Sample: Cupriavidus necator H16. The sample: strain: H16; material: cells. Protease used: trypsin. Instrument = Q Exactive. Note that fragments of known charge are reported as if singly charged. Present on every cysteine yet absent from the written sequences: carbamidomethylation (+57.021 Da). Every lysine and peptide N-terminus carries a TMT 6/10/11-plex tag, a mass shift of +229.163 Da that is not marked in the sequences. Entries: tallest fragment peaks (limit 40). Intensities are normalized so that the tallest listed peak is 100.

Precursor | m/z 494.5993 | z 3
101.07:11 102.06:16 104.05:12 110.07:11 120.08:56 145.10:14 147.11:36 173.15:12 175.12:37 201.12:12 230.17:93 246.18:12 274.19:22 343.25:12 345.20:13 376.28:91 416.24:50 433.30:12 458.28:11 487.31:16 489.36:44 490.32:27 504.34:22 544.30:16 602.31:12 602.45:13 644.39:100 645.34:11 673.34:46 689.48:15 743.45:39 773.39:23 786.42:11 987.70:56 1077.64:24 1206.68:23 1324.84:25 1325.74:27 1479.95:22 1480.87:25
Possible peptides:
  ADWTQM[+15.9949]QK - 0.98
Cleavages seen: 4 of 7; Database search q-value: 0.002; Protein: Glutamine synthetase (glnA1, Q0K990); Protein positions: 235-242; Observed mass: 1480.776 Da; Residues the ladder does not order: A1-D2, T4-M6
Matched peaks: imm. Q 101.07; imm. M 104.05; cleaved tag 230.17; y1 376.28; b2 416.24; y2-NH3 487.31; y2 504.34; b3 602.31